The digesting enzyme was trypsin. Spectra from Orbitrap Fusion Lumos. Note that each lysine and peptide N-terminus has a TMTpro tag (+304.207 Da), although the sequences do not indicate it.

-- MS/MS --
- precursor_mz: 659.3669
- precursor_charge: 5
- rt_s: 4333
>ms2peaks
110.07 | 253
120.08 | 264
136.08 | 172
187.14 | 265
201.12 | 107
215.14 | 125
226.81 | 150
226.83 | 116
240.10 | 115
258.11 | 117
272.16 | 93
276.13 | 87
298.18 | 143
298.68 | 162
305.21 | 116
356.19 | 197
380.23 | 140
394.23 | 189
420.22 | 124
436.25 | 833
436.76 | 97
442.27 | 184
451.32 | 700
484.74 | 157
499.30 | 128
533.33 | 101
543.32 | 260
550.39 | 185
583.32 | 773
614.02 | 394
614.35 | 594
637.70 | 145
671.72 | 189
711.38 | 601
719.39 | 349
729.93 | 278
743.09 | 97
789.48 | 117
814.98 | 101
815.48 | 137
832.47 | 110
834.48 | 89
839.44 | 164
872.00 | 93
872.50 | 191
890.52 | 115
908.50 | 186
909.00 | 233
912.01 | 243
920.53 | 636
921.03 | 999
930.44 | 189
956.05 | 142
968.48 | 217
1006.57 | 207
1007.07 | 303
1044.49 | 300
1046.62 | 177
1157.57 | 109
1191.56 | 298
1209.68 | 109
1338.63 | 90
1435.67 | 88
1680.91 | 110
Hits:
1. MFQQEVTITAPNGLHTRPAAQFVK, probability 0.99
Mods: only the fixed ones | Theoretical neutral mass: 3291.8047 Da | Intensity explained: 64% | Observed mass: 3291.798 Da
Matched peaks: 451.32 -> y1 | 550.39 -> y2 | 729.93 -> y10^2 | 814.98 -> y12^2 | 872.00 -> y13^2 | 920.53 -> y14^2 | 614.02 -> y14^3 | 956.05 -> y15^2 | 637.70 -> y15^3 | 1006.57 -> y16^2 | 436.25 -> b1 | 583.32 -> b2 | 711.38 -> b3 | 839.44 -> b4 | 968.48 -> b5 | 912.01 -> y14-17^2 | 187.14 -> int TI-28 | 201.12 -> int VT | 215.14 -> int TI | 240.10 -> int QE-18 | 258.11 -> int QE | 276.13 -> int FQ | 110.07 -> imm(H) | 120.08 -> imm(F) | 305.21 -> whole tag | 614.35 -> y14^3 13C | 815.48 -> y12^2 13C | 872.50 -> y13^2 13C | 921.03 -> y14^2 13C | 1007.07 -> y16^2 13C